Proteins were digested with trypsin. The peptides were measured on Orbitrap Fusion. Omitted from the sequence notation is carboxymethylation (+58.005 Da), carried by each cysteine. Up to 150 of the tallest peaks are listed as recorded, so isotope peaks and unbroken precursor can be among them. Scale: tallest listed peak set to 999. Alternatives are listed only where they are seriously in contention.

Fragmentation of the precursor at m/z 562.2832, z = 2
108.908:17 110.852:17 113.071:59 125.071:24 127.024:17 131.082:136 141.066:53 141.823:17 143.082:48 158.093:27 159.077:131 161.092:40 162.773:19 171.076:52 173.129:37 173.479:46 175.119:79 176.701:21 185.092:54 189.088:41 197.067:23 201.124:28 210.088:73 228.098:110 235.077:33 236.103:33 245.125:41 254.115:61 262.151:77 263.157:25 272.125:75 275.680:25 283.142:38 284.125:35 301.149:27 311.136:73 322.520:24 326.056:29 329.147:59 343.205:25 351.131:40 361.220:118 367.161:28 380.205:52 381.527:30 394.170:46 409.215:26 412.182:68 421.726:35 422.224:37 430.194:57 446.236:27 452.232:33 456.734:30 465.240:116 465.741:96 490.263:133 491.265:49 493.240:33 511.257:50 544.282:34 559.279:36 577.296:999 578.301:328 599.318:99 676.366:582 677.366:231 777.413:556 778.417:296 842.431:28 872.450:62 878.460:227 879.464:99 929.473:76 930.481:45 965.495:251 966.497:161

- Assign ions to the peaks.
  175.119 y1 +R, 262.151 y2 +S, 361.220 y3 +V, 490.263 y4 +E, 577.296 y5 +S, 676.366 y6 +V, 777.413 y7 +T, 878.460 y8 +T, 965.495 y9 +S, 159.077 b2 +GT, 158.093 y1-17, 245.125 y2-17, 559.279 y5-18, 380.205 y7-18^2, 141.066 b2-18, 228.098 b3-18, 329.147 b4-18, 430.194 b5-18, 131.082 a2, 161.092 internal TS-28, 171.076 internal TS-18, 173.129 internal TV-28, 189.088 internal TS, 201.124 internal TV, 263.157 y2 13C, 491.265 y4 13C, 578.301 y5 13C, 677.366 y6 13C, 778.417 y7 13C, 879.464 y8 13C, 966.497 y9 13C

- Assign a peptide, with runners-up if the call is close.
  GTSTTVSEVSR - almost certain

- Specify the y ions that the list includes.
  y1, y2, y3, y4, y5, y6, y7, y8 and y9.